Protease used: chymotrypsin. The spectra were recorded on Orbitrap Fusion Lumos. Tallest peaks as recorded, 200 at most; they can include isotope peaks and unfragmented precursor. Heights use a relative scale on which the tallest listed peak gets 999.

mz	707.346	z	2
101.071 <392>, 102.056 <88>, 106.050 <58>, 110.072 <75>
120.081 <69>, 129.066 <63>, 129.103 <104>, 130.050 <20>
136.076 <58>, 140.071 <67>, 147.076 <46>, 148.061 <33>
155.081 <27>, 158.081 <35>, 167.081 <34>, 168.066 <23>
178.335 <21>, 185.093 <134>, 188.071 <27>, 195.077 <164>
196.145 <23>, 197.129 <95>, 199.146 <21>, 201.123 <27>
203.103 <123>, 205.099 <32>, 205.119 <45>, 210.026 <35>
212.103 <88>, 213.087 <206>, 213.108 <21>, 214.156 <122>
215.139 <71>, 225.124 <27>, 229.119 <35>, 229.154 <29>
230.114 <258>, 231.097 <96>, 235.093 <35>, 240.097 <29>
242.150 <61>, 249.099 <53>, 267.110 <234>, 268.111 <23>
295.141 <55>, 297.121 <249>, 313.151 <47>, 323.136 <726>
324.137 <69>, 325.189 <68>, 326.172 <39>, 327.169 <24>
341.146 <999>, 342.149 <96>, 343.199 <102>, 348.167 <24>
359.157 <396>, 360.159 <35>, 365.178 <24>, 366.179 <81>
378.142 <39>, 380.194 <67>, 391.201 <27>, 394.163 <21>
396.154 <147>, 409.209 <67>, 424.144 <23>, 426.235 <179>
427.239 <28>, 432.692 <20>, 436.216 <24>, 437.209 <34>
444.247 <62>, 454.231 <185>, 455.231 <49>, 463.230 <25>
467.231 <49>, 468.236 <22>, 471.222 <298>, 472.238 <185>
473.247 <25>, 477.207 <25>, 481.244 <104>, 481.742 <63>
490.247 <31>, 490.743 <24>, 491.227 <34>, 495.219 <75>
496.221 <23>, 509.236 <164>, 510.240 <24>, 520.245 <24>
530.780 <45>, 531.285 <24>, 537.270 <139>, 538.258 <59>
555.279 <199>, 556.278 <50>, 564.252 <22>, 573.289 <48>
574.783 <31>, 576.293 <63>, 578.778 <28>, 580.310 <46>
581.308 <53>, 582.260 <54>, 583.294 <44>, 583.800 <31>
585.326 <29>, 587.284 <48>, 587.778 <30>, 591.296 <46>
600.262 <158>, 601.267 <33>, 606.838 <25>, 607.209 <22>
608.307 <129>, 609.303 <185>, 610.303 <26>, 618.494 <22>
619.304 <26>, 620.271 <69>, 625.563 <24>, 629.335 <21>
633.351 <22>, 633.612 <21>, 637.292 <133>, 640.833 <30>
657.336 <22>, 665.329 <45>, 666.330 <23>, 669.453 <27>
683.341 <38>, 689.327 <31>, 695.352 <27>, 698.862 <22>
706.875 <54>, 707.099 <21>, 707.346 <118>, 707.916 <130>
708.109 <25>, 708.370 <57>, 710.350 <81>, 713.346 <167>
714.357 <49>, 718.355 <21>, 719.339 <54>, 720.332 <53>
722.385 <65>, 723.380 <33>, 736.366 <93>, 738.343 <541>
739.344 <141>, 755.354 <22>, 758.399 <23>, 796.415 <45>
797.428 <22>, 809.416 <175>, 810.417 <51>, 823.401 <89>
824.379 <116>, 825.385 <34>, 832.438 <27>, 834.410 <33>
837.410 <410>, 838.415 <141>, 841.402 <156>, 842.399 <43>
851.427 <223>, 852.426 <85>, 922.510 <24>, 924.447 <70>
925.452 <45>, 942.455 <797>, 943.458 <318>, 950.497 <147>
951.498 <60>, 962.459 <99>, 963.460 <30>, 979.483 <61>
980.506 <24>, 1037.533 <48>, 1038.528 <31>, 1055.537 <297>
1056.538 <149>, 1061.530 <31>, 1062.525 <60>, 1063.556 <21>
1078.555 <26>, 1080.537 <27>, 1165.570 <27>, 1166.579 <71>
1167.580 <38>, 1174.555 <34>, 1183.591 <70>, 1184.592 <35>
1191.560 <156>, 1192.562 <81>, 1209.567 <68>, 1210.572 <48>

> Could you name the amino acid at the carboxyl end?
S, serine.

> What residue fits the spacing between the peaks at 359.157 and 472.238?
A gap of 113.081 fits leucine or isoleucine (L/I), residue mass 113.084.

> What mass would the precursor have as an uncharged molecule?
1412.677 Da; that is (m/z − 1.00728) times 2.

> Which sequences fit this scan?
1) ETQITQIEHEVS (99%)

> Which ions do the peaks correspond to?
Q immonium 101.071; a1 102.056; y1 106.050; H immonium 110.072; IT-H2O internal 197.129; EV-CO internal 201.123; a2 203.103; y2 205.119; TQ-H2O internal 212.103; b2-H2O 213.087; TQ-H2O internal 13C 213.108; QI-CO internal 214.156; IT internal 215.139; EV internal 229.119; TQ internal 230.114; b2 231.097; QI internal 242.150; EH-H2O internal 249.099; EH internal 267.110; EH internal 13C 268.111; TQI-H2O internal 325.189; b3-H2O 341.146; b3-H2O 13C 342.149; TQI internal 343.199; y6-H2O^2 348.167; b3 359.157; b3 13C 360.159; HEV internal 366.179; EHE-H2O internal 378.142; IEH internal 380.194; EHE internal 396.154; a4 444.247; b4-H2O 454.231; b4-H2O 13C 455.231; y4 471.222; b4 472.238; EHEV internal 495.219; EHEV internal 13C 496.221; IEHE internal 509.236; IEHE internal 13C 510.240; b5-H2O 555.279; b5-H2O 13C 556.278; b5 573.289; y5-H2O 582.260; y10-H2O^2 583.294; y10-H2O^2 13C 583.800; y5 600.262; y5 13C 601.267; b6-H2O 683.341; prec^2 707.346; y6 713.346; b7-H2O 796.415; y7-H2O 823.401; y7-NH3 824.379; y7-NH3 13C 825.385; y7 841.402; y7 13C 842.399; y8-H2O 924.447; y8-H2O 13C 925.452; y8 942.455; y8 13C 943.458; y9-H2O 1037.533; y9-H2O 13C 1038.528; y9 1055.537; y9 13C 1056.538; b9-H2O 1062.525; b9 1080.537; y10-H2O 1165.570; y10-NH3 1166.579; y10-NH3 13C 1167.580; y10 1183.591; y10 13C 1184.592; b10-H2O 1191.560; b10-H2O 13C 1192.562; b10 1209.567; b10 13C 1210.572

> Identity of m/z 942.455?
Assignment for m/z 942.455: y8, i.e. the last 8 residues (TQIEHEVS), charge 1+.

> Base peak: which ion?
m/z 341.146: b3-H2O, the first 3 residues (ETQ), charge 1+ after loss of water.

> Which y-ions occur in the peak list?
y1, y2, y4, y5, y6, y7, y8, y9 and y10.